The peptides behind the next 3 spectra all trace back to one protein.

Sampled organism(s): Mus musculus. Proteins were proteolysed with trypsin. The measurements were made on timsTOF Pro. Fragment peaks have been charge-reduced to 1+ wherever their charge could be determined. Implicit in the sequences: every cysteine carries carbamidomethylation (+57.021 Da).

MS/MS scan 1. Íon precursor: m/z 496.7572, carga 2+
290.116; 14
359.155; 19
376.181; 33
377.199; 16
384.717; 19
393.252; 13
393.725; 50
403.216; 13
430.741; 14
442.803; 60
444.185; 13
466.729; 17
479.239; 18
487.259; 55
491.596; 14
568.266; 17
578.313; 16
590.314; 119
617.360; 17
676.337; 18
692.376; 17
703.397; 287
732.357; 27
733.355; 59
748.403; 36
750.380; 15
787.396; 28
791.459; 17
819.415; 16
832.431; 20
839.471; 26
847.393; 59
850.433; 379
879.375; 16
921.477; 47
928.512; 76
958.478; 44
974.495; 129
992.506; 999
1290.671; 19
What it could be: {"AAM[Oxidation]LK[hydroxyisobutyryl]DNK": "90%"}
Ion assignments:
290.116; 14 [b3]
359.155; 19 [y3-NH3]
376.181; 33 [y3]
377.199; 16 [?]
384.717; 19 [?]
393.252; 13 [?]
393.725; 50 [?]
403.216; 13 [?]
430.741; 14 [?]
442.803; 60 [?]
444.185; 13 [?]
466.729; 17 [?]
479.239; 18 [?]
487.259; 55 [?]
491.596; 14 [?]
568.266; 17 [?]
578.313; 16 [?]
590.314; 119 [y4]
617.360; 17 [?]
676.337; 18 [?]
692.376; 17 [?]
703.397; 287 [y5]
732.357; 27 [b6]
733.355; 59 [?]
748.403; 36 [?]
750.380; 15 [?]
787.396; 28 [?]
791.459; 17 [?]
819.415; 16 [?]
832.431; 20 [?]
839.471; 26 [?]
847.393; 59 [?]
850.433; 379 [y6]
879.375; 16 [?]
921.477; 47 [y7]
928.512; 76 [?]
958.478; 44 [?]
974.495; 129 [?]
992.506; 999 [parent]
1290.671; 19 [?]

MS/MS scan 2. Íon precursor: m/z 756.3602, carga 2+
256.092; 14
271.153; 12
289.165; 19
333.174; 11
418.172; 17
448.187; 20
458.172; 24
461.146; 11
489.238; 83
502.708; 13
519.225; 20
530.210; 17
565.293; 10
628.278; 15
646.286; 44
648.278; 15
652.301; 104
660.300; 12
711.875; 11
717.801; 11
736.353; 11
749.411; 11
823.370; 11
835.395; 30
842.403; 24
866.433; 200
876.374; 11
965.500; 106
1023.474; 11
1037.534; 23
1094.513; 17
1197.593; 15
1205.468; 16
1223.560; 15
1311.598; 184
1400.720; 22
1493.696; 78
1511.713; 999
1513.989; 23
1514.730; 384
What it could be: {"SLDCAVK[hydroxyisobutyryl]YAENR": "90%"}
Ion assignments:
256.092; 14 [?]
271.153; 12 [?]
289.165; 19 [y2]
333.174; 11 [?]
418.172; 17 [?]
448.187; 20 [?]
458.172; 24 [b4-H2O]
461.146; 11 [?]
489.238; 83 [y4]
502.708; 13 [?]
519.225; 20 [?]
530.210; 17 [?]
565.293; 10 [?]
628.278; 15 [b6-H2O]
646.286; 44 [b6]
648.278; 15 [?]
652.301; 104 [y5]
660.300; 12 [b11-H2O++]
711.875; 11 [?]
717.801; 11 [?]
736.353; 11 [?]
749.411; 11 [?]
823.370; 11 [?]
835.395; 30 [?]
842.403; 24 [b7-H2O]
866.433; 200 [y6]
876.374; 11 [?]
965.500; 106 [y7]
1023.474; 11 [b8]
1037.534; 23 [?]
1094.513; 17 [b9]
1197.593; 15 [?]
1205.468; 16 [?]
1223.560; 15 [b10]
1311.598; 184 [y10]
1400.720; 22 [?]
1493.696; 78 [?]
1511.713; 999 [parent]
1513.989; 23 [?]
1514.730; 384 [?]

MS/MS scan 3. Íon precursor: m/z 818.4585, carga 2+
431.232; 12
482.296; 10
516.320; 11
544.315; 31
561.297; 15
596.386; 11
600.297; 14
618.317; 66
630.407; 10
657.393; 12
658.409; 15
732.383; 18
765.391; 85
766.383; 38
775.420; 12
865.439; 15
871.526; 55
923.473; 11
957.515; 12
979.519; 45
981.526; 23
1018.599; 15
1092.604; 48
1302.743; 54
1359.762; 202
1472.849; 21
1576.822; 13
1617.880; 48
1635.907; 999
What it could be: {"YLGPILK[hydroxyisobutyryl]FGSAQQK": "90%"}
Ion assignments:
431.232; 12 [b4]
482.296; 10 [?]
516.320; 11 [a5]
544.315; 31 [b5]
561.297; 15 [y5]
596.386; 11 [?]
600.297; 14 [?]
618.317; 66 [y6]
630.407; 10 [?]
657.393; 12 [b6]
658.409; 15 [?]
732.383; 18 [?]
765.391; 85 [y7]
766.383; 38 [?]
775.420; 12 [?]
865.439; 15 [?]
871.526; 55 [b7]
923.473; 11 [?]
957.515; 12 [?]
979.519; 45 [y8]
981.526; 23 [?]
1018.599; 15 [b8]
1092.604; 48 [y9]
1302.743; 54 [y11]
1359.762; 202 [y12]
1472.849; 21 [y13]
1576.822; 13 [?]
1617.880; 48 [?]
1635.907; 999 [parent]

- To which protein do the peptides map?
  Short-chain specific acyl-CoA dehydrogenase, mitochondrial (Acads, Q07417).

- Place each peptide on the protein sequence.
  YLGPILKFGSAQQK (123-136), SLDCAVKYAENR (286-297), AAMLKDNK (331-338).

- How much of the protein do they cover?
  They cover 8% of the protein, 34 of its 412 residues.